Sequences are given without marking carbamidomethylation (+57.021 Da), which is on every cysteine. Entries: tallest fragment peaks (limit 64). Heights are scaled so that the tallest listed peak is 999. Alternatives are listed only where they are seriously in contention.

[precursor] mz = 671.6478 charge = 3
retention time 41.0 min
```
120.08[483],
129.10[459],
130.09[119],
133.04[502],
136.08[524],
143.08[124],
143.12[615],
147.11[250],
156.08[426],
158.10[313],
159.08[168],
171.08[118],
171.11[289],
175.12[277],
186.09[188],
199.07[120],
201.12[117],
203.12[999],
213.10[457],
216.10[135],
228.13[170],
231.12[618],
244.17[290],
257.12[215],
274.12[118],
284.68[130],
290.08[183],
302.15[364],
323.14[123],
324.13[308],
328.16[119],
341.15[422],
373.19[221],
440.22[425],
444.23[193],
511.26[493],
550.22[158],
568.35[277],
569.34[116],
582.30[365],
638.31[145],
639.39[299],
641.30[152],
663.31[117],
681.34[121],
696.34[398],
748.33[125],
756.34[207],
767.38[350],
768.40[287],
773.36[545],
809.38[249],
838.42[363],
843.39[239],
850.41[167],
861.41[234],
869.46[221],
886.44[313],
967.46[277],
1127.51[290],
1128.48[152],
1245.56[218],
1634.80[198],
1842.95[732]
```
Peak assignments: 156.08 y1+ | 213.10 y2+ | 341.15 y3+ | 440.22 y4+ | 511.26 y5+ | 582.30 y6+ | 696.34 y7+ | 767.38 y8+ | 838.42 y9+ | 967.46 y10+ | 231.12 b2+ | 302.15 b3+ | 373.19 b4+ | 444.23 b5+ | 773.36 b8+ | 886.44 b9+ | 323.14 y3-H2O+ | 324.13 y3-NH3+ | 641.30 b7-H2O+ | 756.34 b8-NH3+ | 203.12 a2+ | 143.08 int(AA) | 143.12 int(VA-CO) | 171.11 int(VA) | 186.09 int(AN) | 216.10 int(TN) | 228.13 int(NL) | 257.12 int(AAN) | 290.08 int(CE) | 328.16 int(AANA) | 133.04 imm(C(cam))
ID: MVAAATNNLCEAANAAVQGH
Posterior probability: 0.99
Mods: only the fixed ones | Monoisotopic mass: 2011.9204 Da | Backbone bonds with an ion: 16 of 19 | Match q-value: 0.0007 | Species: Homo sapiens | Observed mass: 2011.922 Da | Peptide ends: one end was not made by the enzyme

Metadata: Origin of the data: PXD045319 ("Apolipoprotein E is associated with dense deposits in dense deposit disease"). The analysed material came from Homo sapiens. Sample conditions: material: laser-microdissected glomeruli (FFPE kidney biopsy). The proteins were cleaved with trypsin.